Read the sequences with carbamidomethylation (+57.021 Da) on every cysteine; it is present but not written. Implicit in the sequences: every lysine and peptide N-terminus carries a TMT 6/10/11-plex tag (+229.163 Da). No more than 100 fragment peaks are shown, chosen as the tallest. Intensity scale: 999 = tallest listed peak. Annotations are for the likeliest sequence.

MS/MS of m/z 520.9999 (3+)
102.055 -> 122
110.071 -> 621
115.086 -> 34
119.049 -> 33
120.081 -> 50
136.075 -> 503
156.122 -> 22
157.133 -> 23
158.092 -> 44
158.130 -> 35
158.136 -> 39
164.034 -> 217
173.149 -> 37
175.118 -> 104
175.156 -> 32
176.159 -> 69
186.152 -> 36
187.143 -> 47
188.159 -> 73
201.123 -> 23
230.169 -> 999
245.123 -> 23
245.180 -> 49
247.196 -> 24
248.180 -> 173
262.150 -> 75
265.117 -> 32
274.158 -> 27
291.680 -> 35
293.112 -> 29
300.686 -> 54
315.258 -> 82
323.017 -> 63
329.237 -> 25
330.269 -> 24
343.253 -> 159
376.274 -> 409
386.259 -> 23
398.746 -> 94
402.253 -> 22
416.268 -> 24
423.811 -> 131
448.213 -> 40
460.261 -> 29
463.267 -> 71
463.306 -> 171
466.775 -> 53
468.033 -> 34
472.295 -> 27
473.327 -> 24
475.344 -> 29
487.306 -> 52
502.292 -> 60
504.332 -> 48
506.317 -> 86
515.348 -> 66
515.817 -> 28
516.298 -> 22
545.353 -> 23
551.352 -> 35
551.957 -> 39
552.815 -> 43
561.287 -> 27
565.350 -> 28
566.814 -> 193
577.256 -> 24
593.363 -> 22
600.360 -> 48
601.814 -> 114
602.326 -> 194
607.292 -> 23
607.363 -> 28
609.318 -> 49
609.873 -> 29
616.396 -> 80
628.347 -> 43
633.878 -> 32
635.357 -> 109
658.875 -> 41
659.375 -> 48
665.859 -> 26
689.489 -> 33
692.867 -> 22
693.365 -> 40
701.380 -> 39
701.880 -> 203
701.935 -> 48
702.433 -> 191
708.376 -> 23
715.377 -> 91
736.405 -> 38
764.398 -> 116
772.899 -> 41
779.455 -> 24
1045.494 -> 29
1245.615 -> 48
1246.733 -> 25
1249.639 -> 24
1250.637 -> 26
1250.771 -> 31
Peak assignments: {"y1 +K": 376.274, "y3++ +LK": 423.811, "y5++ +QD": 545.353, "y6++ +E": 609.873, "b1 +L": 343.253, "b2 +E": 472.295, "b4 +QD": 715.377, "b6++ +LK": 593.363, "a1": 315.258, "imm(E)": 102.055, "cleaved tag": 230.169}
Putative peptide: LEQDLKK [0.85] / anything else [0.15]
Monoisotopic mass: 1559.9855 Da; Precursor error: -4.9 ppm; Share of listed intensity explained: 26%; Bonds covered: 4 of 6; Neutral mass: 1559.978 Da; Order not fixed by the main ion series: Q3-D4, L5-K6

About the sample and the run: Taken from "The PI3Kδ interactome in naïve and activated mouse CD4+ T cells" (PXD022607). The sample is from Mus musculus. Sample conditions: material: CD4+ T cell blasts; extract: streptavidin affinity purification; mixed: p110δ-AviTag vs control pull-down, unstimulated vs TCR-stimulated. The digestion used trypsin. Instrument: Q Exactive Plus; fragmentation: HCD.